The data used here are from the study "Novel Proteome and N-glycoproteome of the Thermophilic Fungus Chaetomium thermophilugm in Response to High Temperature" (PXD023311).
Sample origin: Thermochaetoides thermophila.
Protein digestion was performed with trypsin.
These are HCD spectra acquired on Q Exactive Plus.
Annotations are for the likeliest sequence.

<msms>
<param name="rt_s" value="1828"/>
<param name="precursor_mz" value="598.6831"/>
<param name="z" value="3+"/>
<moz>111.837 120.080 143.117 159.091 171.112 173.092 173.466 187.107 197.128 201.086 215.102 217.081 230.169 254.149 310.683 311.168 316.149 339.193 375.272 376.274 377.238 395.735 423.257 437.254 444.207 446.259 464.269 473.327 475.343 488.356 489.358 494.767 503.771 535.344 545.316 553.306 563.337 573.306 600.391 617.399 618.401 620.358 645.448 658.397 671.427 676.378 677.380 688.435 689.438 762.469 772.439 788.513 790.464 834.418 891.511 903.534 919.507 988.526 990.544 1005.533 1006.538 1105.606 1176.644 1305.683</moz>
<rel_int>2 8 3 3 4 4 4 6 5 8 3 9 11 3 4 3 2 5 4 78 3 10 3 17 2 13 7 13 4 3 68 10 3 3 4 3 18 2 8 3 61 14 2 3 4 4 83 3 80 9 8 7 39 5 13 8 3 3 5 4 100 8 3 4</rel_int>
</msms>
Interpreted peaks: y1 at 376.274 | y2 at 489.358 | y3 at 618.401 | y4 at 689.438 | y5 at 788.513 | y6 at 903.534 | b1 at 377.238 | b2 at 464.269 | b3 at 563.337 | b4 at 620.358 | b5 at 677.380 | b6 at 790.464 | b7 at 891.511 | b8 at 1006.538 | b9 at 1105.606 | b10 at 1176.644 | b11 at 1305.683 | y3-18 at 600.391 | y4-18 at 671.427 | b2-18 at 446.259 | b8-18 at 988.526 | a3 at 535.344 | a6 at 762.469 | GL-28 internal at 143.117 | GL internal at 171.112 | AE-28 internal at 173.092 | SV internal at 187.107 | AE internal at 201.086 | DV internal at 215.102 | TD internal at 217.081 | TDV internal at 316.149 | imm(F) at 120.080 | whole tag at 230.169
Candidate: (tmt)-FSVGGLTDVAEIK(tmt) [secure, 99%]
Formula: C76[13C]8H138N16[15N]2O24
Error: -3.7 ppm
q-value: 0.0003
Taxon: Chaetomium thermophilum
Precursor neutral mass: 1793.027 Da